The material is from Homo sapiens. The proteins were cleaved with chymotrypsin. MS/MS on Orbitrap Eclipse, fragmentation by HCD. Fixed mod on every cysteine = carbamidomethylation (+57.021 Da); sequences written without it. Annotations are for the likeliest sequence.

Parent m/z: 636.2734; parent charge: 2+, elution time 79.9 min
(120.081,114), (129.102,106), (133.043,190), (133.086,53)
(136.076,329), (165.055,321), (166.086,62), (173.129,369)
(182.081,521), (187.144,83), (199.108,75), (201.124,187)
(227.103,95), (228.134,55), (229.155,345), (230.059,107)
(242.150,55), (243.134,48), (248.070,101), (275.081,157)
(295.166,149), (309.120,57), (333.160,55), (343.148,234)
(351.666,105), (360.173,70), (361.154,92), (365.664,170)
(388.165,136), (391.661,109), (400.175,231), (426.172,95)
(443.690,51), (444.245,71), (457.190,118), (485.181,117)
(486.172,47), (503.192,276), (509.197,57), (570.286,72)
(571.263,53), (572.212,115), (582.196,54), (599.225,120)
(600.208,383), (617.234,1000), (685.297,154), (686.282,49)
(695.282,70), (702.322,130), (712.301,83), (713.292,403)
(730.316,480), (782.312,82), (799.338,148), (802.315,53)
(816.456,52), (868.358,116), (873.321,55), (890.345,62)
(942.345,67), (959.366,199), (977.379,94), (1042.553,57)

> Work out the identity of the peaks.
617.234 (b6) | 182.081 (y1) | 730.316 (b7) | 713.292 (b7-NH3) | 600.208 (b6-NH3) | 173.129 (internal-SI-CO) | 136.076 (imm. Y) | 503.192 (b5) | 959.366 (b9-H2O) | 133.043 (a1) | 201.124 (internal-SI) | 275.081 (b3) | 295.166 (y2) | 388.165 (b4) | 702.322 (a7) | 599.225 (b6-H2O) | 485.181 (b5-H2O) | 230.059 (internal-CS-H2O) | 248.070 (internal-CS) | 977.379 (b9) | 361.154 (internal-ICS) | 360.173 (a4) | 890.345 (b8) | 228.134 (internal-NI) | 873.321 (b8-NH3)

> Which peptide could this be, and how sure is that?
* CGGLDNICSIY [99%]

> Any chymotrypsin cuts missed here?
1 (after L4).

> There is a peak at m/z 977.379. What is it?
The ion at m/z 977.379 is b9, corresponding to the first 9 residues (CGGLDNICS), charge 1+.